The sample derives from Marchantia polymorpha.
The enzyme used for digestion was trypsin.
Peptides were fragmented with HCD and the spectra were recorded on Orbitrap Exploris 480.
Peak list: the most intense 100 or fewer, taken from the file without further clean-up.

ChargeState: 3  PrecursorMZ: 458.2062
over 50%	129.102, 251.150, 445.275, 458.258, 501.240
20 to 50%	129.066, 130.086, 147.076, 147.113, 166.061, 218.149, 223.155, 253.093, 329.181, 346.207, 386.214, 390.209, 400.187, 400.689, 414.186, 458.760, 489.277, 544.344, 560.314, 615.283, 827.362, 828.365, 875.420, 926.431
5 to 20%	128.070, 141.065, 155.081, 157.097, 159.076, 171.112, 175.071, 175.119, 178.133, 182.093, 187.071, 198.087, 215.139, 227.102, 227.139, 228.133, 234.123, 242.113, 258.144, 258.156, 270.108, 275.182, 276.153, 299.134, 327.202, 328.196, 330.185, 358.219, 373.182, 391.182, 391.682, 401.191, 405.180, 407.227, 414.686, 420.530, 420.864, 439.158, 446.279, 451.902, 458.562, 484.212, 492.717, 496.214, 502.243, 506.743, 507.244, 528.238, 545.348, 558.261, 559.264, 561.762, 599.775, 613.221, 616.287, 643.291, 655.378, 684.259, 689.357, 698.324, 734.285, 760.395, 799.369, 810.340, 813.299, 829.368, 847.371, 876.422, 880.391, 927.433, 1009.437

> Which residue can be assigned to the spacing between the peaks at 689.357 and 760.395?
The residue matching the gap of 71.038 is alanine (A), residue mass 71.037.

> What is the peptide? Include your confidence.
- SSADHDAEAVNTR [0.99]

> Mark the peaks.
175.119 y1+, 390.209 y3+, 489.277 y4+, 560.314 y5+, 689.357 y6+, 760.395 y7+, 875.420 y8+, 506.743 y9++, 599.775 y11++, 400.187 y11+++, 643.291 y12++, 175.071 b2+, 613.221 b6+, 684.259 b7+, 813.299 b8+, 258.156 y2-H2O+, 373.182 y3-NH3+, 147.076 a2+, 507.244 y9++ iso1, 876.422 y8+ iso1